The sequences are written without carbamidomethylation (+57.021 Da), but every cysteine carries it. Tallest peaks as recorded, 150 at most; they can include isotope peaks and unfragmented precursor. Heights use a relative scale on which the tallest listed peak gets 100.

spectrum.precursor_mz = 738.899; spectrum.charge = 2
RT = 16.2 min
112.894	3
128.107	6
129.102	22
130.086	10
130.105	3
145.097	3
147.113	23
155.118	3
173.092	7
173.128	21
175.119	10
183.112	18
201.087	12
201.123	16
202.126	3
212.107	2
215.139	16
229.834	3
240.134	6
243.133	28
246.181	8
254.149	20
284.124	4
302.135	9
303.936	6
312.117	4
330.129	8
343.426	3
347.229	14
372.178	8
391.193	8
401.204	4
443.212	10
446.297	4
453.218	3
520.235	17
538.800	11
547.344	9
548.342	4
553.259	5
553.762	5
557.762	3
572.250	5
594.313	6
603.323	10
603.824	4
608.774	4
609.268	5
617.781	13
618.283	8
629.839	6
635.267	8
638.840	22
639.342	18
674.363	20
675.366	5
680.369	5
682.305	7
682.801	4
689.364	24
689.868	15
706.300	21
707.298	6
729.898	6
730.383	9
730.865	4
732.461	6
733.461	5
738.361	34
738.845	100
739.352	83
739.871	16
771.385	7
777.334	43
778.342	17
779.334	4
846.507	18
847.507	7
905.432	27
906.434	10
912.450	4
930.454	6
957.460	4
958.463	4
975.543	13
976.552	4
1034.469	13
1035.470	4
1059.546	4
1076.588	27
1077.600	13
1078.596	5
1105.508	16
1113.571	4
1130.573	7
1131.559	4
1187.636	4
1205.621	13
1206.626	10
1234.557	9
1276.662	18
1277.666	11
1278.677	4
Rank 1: VTAETENGKTVTVK
Probability correct: 0.99
Modifications: none
Bond coverage: 12 of 13
Neutral mass: 1475.783 Da
Order not shown by the fragments: G8-K9
Ions assigned: 129.10 [y1-H2O]; 130.09 [y1-NH3]; 130.11 [y1-H2O isotope]; 145.10 [int. TA-CO]; 147.11 [y1]; 173.09 [int. TA]; 173.13 [a2]; 183.11 [b2-H2O]; 201.09 [int. AE]; 201.12 [b2]; 202.13 [b2 isotope]; 246.18 [y2]; 254.15 [b3-H2O]; 284.12 [int. TAE-H2O]; 302.14 [int. TAE]; 347.23 [y3]; 401.20 [b4]; 446.30 [y4]; 538.80 [y10++]; 547.34 [y5]; 594.31 [y11-H2O++]; 603.32 [y11++]; 603.82 [y11++ isotope]; 629.84 [y12-H2O++]; 638.84 [y12++]; 639.34 [y12++ isotope]; 689.36 [y13++]; 689.87 [y13++ isotope]; 729.90 [parent-H2O++]; 730.38 [parent-NH3++]; 732.46 [y7]; 733.46 [y7 isotope]; 846.51 [y8]; 847.51 [y8 isotope]; 912.45 [b9-H2O]; 930.45 [b9]; 975.54 [y9]; 976.55 [y9 isotope]; 1076.59 [y10]; 1077.60 [y10 isotope]; 1078.60 [y10 2nd isotope]; 1130.57 [b11]; 1187.64 [y11-H2O]; 1276.66 [y12]; 1277.67 [y12 isotope]; 1278.68 [y12 2nd isotope]
Apparently also in the isolation window: LEEAEKAADESER, charge 2, m/z 738.84; its peaks: 175.12 [y1]; 243.13 [b2]; 372.18 [b3]; 391.19 [y3]; 443.21 [b4]; 520.24 [y4]; 635.27 [y5]; 706.30 [y6]; 771.39 [b7]; 777.33 [y7]; 905.43 [y8]; 1034.47 [y9]; 1105.51 [y10]; 1234.56 [y11]

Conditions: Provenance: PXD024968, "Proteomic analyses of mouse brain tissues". Sample source (organism): Mus musculus. The digest was prepared with trypsin. Instrument = Q Exactive HF; fragmentation = HCD.